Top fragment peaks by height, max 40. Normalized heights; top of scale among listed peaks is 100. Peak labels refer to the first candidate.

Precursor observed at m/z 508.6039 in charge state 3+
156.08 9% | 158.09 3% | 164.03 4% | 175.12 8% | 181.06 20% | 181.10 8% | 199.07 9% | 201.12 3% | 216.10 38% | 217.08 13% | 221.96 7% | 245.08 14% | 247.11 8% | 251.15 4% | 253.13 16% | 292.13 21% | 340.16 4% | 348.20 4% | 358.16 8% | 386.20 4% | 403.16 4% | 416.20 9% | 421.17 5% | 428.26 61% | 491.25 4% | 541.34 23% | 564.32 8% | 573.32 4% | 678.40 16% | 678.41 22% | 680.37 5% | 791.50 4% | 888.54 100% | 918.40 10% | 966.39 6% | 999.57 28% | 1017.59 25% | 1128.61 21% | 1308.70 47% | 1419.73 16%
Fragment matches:
175.12 → y1 +R
428.26 → y4 +PGV
541.34 → y5 +L
678.41 → y6 +H
791.50 → y7 +L
888.54 → y8 +P
1017.59 → y9 +E
573.32 → y10(2+) +Q
1308.70 → y11 +Y
216.10 → b2 +SQ
158.09 → y1-17
999.57 → y9-18
1128.61 → y10-17
564.32 → y10-18(2+)
1419.73 → y12-17
199.07 → b2-17
251.15 → internal LH
292.13 → internal QY
348.20 → internal PLH
403.16 → internal YQE-18
421.17 → internal YQE
Proposed sequence: SQYQEPLHLPGVR
Certainty: near certain, 99%
Chemical formula: C68H106N20O20
Calculated monoisotopic mass: 1522.7892 Da
Share of listed intensity explained: 73%
Cleavages seen: 9 of 12
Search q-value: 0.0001
Protein match: Propionyl-CoA carboxylase alpha chain, mitochondrial (PCCA, P05165)
Location: 418-430
Protein's organism: Homo sapiens
Precursor neutral mass: 1522.790 Da

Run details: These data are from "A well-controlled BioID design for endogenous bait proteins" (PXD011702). Sample origin: Homo sapiens. The sample: strain: HCT116; material: cells; treatment: doxorubicin and biotin; dose: doxorubicin 1 µM; biotin 50 µM; time: 24 h; medium: McCoy's 5A with dialyzed FBS; extract: streptavidin enrichment of biotinylated proteins. The digesting enzyme was trypsin. The data come from Q Exactive. Multiply charged fragments may be listed at their singly charged m/z, since the data were charge-deconvoluted.